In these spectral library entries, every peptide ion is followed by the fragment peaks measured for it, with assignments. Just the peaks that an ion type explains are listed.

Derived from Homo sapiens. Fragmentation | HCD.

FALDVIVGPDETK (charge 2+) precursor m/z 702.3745
    Masse 120.0810 Int. 392 <imm. F>
    Masse 129.1025 Int. 48 <y1-H2O>
    Masse 185.1286 Int. 26 <internal AL>
    Masse 191.1179 Int. 248 <a2>
    Masse 213.1600 Int. 43 <internal VI>
    Masse 219.1128 Int. 410 <b2>
    Masse 229.1181 Int. 40 <internal LD>
    Masse 248.1611 Int. 86 <y2>
    Masse 300.1556 Int. 81 <internal ALD>
    Masse 328.1861 Int. 105 <internal LDV>
    Masse 332.1962 Int. 86 <b3>
    Masse 359.1938 Int. 33 <y3-H2O>
    Masse 377.2030 Int. 39 <y3>
    Masse 399.2237 Int. 75 <internal ALDV>
    Masse 429.2158 Int. 38 <b4-H2O>
    Masse 441.2721 Int. 32 <internal LDVI>
    Masse 447.2234 Int. 219 <b4>
    Masse 518.2964 Int. 99 <a5>
    Masse 528.2823 Int. 65 <b5-H2O>
    Masse 546.2927 Int. 295 <b5>
    Masse 589.2817 Int. 203 <y5>
    Masse 628.2969 Int. 41 <y6-H2O>
    Masse 641.3695 Int. 32 <b6-H2O>
    Masse 646.3028 Int. 999 <y6>
    Masse 659.3785 Int. 126 <b6>
    Masse 745.3721 Int. 651 <y7>
    Masse 758.4446 Int. 51 <b7>
    Masse 858.4570 Int. 538 <y8>
    Masse 957.5233 Int. 169 <y9>
    Masse 1072.5524 Int. 171 <y10>
    Masse 1185.6294 Int. 104 <y11>
Assignment confidence: 99%

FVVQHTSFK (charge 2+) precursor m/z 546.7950
    Masse 110.0714 Int. 28 <imm. H>
    Masse 120.0806 Int. 654 <imm. F>
    Masse 129.1019 Int. 79 <y1-H2O>
    Masse 130.0860 Int. 62 <y1-NH3>
    Masse 147.1124 Int. 96 <y1>
    Masse 171.1486 Int. 38 <internal VV-CO>
    Masse 199.1432 Int. 19 <internal VV>
    Masse 219.1485 Int. 983 <a2>
    Masse 228.1336 Int. 64 <internal VQ>
    Masse 239.1134 Int. 42 <internal HT>
    Masse 247.1434 Int. 519 <b2>
    Masse 266.1227 Int. 12 <internal QH>
    Masse 294.1802 Int. 53 <y2>
    Masse 310.1634 Int. 22 <y5++>
    Masse 326.1455 Int. 11 <internal HTS>
    Masse 346.2112 Int. 49 <b3>
    Masse 365.1904 Int. 80 <y6-H2O++>
    Masse 365.6807 Int. 31 <y6-NH3++>
    Masse 367.1713 Int. 12 <internal QHT>
    Masse 374.1929 Int. 28 <y6++>
    Masse 381.2118 Int. 97 <y3>
    Masse 414.7203 Int. 19 <y7-H2O++>
    Masse 423.7254 Int. 256 <y7++>
    Masse 464.2489 Int. 25 <y4-H2O>
    Masse 466.2396 Int. 47 <internal VQHT>
    Masse 473.2623 Int. 120 <y8++>
    Masse 482.2596 Int. 180 <y4>
    Masse 537.7911 Int. 29 <p-H2O++>
    Masse 583.3331 Int. 16 <a5>
    Masse 601.3099 Int. 79 <y5-H2O>
    Masse 611.3341 Int. 23 <b5>
    Masse 619.3179 Int. 388 <y5>
    Masse 729.3655 Int. 95 <y6-H2O>
    Masse 730.3522 Int. 176 <y6-NH3>
    Masse 747.3755 Int. 275 <y6>
    Masse 781.3936 Int. 38 <b7-H2O>
    Masse 799.4045 Int. 32 <b7>
    Masse 828.4341 Int. 88 <y7-H2O>
    Masse 846.4437 Int. 999 <y7>
    Masse 945.5124 Int. 82 <y8>
Assignment confidence: 99%

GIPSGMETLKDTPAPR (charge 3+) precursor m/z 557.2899
    Masse 143.1175 Int. 515 <a2>
    Masse 171.1122 Int. 93 <b2>
    Masse 175.1183 Int. 73 <y1>
    Masse 242.1124 Int. 82 <internal PSG>
    Masse 255.1438 Int. 34 <y2-NH3>
    Masse 272.1703 Int. 66 <y2>
    Masse 392.7176 Int. 67 <y7++>
    Masse 440.2593 Int. 354 <y4>
    Masse 500.5880 Int. 772 <y14+++>
    Masse 500.9219 Int. 999 <y14+++ isotope>
    Masse 502.1953 Int. 113 <internal PSGME>
    Masse 541.3084 Int. 452 <y5>
    Masse 603.2388 Int. 53 <internal PSGMET>
    Masse 656.3362 Int. 381 <y6>
    Masse 658.3356 Int. 338 <y12++>
    Masse 692.8463 Int. 82 <y13-H2O++>
    Masse 701.8511 Int. 690 <y13++>
    Masse 702.3524 Int. 747 <y13++ isotope>
    Masse 750.3777 Int. 540 <y14++>
    Masse 750.8789 Int. 601 <y14++ isotope>
    Masse 784.4298 Int. 270 <y7>
    Masse 998.5566 Int. 87 <y9>
    Masse 1127.6033 Int. 71 <y10>
Assignment confidence: 99%

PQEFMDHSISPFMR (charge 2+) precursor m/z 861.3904
    Masse 110.0716 Int. 68 <imm. H>
    Masse 120.0807 Int. 107 <imm. F>
    Masse 175.1181 Int. 276 <y1>
    Masse 198.1231 Int. 102 <a2>
    Masse 226.1181 Int. 832 <b2>
    Masse 289.1332 Int. 43 <y2-NH3>
    Masse 306.1581 Int. 69 <y2>
    Masse 355.1589 Int. 680 <b3>
    Masse 405.1781 Int. 80 <internal QEF>
    Masse 474.2318 Int. 48 <a4>
    Masse 485.1967 Int. 66 <b4-NH3>
    Masse 502.2280 Int. 294 <b4>
    Masse 550.2787 Int. 535 <y4>
    Masse 633.2618 Int. 77 <b5>
    Masse 637.3124 Int. 613 <y5>
    Masse 684.3182 Int. 52 <y11++>
    Masse 739.8279 Int. 231 <y12-H2O++>
    Masse 748.2914 Int. 295 <b6>
    Masse 748.8370 Int. 217 <y12++>
    Masse 750.4008 Int. 318 <y6>
    Masse 803.8590 Int. 99 <y13-H2O++>
    Masse 804.3537 Int. 252 <y13-NH3++>
    Masse 837.4233 Int. 839 <y7>
    Masse 852.3881 Int. 274 <p-H2O++>
    Masse 885.3464 Int. 196 <b7>
    Masse 955.3657 Int. 77 <b8-NH3>
    Masse 972.3893 Int. 181 <b8>
    Masse 974.4864 Int. 999 <y8>
    Masse 1085.4550 Int. 60 <b9>
    Masse 1089.5082 Int. 549 <y9>
    Masse 1172.4954 Int. 78 <b10>
    Masse 1220.5474 Int. 291 <y10>
    Masse 1367.6284 Int. 437 <y11>
    Masse 1496.6511 Int. 303 <y12>
Assignment confidence: 99%

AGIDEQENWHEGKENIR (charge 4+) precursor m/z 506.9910
    Masse 129.0660 Int. 254 <b2>
    Masse 143.1181 Int. 999 <internal GI-CO>
    Masse 159.0918 Int. 180 <imm. W>
    Masse 171.1129 Int. 184 <internal GI>
    Masse 175.1191 Int. 491 <y1>
    Masse 217.0820 Int. 846 <internal DE-CO>
    Masse 229.1183 Int. 107 <internal ID>
    Masse 240.0984 Int. 132 <internal EQ-H2O>
    Masse 245.0769 Int. 468 <internal DE>
    Masse 258.1086 Int. 130 <internal EQ>
    Masse 286.1395 Int. 128 <internal GID>
    Masse 358.7062 Int. 106 <y6++>
    Masse 373.1356 Int. 151 <internal DEQ>
    Masse 402.2462 Int. 168 <y3>
    Masse 414.2217 Int. 87 <y7-H2O++>
    Masse 491.7570 Int. 628 <y8++>
    Masse 531.2892 Int. 292 <y4>
    Masse 576.2835 Int. 144 <y9-NH3++>
    Masse 584.7971 Int. 252 <y9++>
    Masse 633.3038 Int. 111 <y10-NH3++>
    Masse 641.8188 Int. 375 <y10++>
    Masse 697.3344 Int. 252 <y11-H2O++>
    Masse 706.3395 Int. 546 <y11++>
    Masse 716.4053 Int. 609 <y6>
    Masse 761.3627 Int. 214 <y12-H2O++>
    Masse 761.8575 Int. 726 <y12-NH3++>
    Masse 770.3689 Int. 266 <y12++>
    Masse 825.8862 Int. 97 <y13-H2O++>
    Masse 826.3878 Int. 112 <y13-H2O++ isotope>
    Masse 834.8909 Int. 125 <y13++>
    Masse 845.4484 Int. 572 <y7>
    Masse 883.8971 Int. 99 <y14-NH3++>
    Masse 892.4028 Int. 416 <y14++>
    Masse 982.5071 Int. 542 <y8>
Assignment confidence: 99%